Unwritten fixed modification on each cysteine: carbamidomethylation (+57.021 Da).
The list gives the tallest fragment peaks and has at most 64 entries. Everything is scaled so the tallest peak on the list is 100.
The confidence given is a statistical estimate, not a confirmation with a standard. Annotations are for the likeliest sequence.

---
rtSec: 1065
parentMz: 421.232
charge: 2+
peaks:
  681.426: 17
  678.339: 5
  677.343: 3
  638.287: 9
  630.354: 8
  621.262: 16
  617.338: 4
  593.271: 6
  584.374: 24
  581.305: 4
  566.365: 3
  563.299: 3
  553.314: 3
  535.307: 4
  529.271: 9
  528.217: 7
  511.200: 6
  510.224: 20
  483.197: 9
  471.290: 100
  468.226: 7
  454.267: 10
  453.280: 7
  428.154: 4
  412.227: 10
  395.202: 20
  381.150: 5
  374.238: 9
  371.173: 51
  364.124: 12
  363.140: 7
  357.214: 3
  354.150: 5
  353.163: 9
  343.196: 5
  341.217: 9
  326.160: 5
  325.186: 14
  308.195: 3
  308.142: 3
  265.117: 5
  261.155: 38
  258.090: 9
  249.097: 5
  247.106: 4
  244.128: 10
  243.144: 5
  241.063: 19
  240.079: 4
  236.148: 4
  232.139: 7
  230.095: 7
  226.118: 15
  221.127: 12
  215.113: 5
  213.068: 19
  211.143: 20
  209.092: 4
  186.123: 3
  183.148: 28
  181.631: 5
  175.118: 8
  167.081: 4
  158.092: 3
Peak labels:
471.290	y4
371.173	b3
261.155	y2
183.148	internal-PL-CO
584.374	y5
211.143	internal-PL
681.426	y6
325.186	internal-PLN
412.227	precursor-H2O++
244.128	y2-NH3
454.267	y4-NH3
258.090	b2
374.238	y3
341.217	y6++
353.163	b3-H2O
453.280	y4-H2O
230.095	a2
468.226	b4
243.144	y2-H2O
240.079	b2-H2O
581.305	b5
236.148	y4++
553.314	a5
677.343	b6-H2O
308.195	internal-PLP
563.299	b5-H2O
357.214	y3-NH3
Candidate: CPLPLNK (firm, 99%)
Modifications: only the fixed ones
Elemental formula: C37H64N10O10S
Matched intensity: 59%
Taxon: Saccharomyces cerevisiae
Order not fixed by the main ion series: N6-K7

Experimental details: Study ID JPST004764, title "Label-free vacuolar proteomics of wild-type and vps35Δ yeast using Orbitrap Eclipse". The sample originates from Saccharomyces cerevisiae. Recorded for this sample: strain: BY4741; material: isolated vacuoles; genotype: vps35 deletion; time: stationary phase. Protease for the digest: trypsin. Data were collected with HCD fragmentation on Orbitrap Eclipse.